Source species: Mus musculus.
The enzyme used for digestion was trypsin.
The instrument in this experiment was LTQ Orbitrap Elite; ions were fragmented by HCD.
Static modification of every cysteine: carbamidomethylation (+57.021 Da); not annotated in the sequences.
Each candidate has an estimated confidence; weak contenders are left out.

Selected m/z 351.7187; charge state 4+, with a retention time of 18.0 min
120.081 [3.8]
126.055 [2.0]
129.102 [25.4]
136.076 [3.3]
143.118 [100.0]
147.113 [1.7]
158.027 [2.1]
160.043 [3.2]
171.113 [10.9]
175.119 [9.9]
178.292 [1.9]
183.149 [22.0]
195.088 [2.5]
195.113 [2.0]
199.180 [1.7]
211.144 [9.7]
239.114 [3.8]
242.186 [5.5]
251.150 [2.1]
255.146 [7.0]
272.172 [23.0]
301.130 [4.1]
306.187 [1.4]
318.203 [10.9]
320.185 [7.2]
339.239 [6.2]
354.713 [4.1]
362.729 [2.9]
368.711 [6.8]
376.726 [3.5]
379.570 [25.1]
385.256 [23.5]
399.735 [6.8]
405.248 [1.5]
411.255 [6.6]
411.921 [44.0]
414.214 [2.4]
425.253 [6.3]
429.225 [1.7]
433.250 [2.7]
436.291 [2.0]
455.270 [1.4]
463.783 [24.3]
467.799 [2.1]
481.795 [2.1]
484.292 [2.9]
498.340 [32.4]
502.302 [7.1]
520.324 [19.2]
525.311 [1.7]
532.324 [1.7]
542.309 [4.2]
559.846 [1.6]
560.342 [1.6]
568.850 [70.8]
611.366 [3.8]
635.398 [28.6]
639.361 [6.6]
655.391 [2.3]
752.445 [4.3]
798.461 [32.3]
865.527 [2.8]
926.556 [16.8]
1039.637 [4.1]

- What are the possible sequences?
  GLPPLKYHLLPR
Estimated confidence: confident

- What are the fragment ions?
  a2 = 143.12, y9^2 = 568.85, y10^3 = 411.92, y4 = 498.34, y6 = 798.46, y5 = 635.40, y9^3 = 379.57, y7^2 = 463.78, y3 = 385.26, y2 = 272.17, LP-CO internal = 183.15, y8^2 = 520.32, y7 = 926.56, y5^2 = 318.20, b2 = 171.11, y1 = 175.12, LP internal = 211.14, PLKY internal = 502.30, y2-NH3 = 255.15, y6^2 = 399.74, PLKYH internal = 639.36, PLK internal = 339.24, LK internal = 242.19, PLKYHL internal = 752.45, LKYH internal = 542.31, YH internal = 301.13, y8 = 1039.64, imm. Y = 136.08, YHL internal = 414.21, HL internal = 251.15, PP internal = 195.11, PPLK internal = 436.29, KYH internal = 429.23, y9-NH3^2 = 560.34, LKY internal = 405.25, y7-NH3^2 = 455.27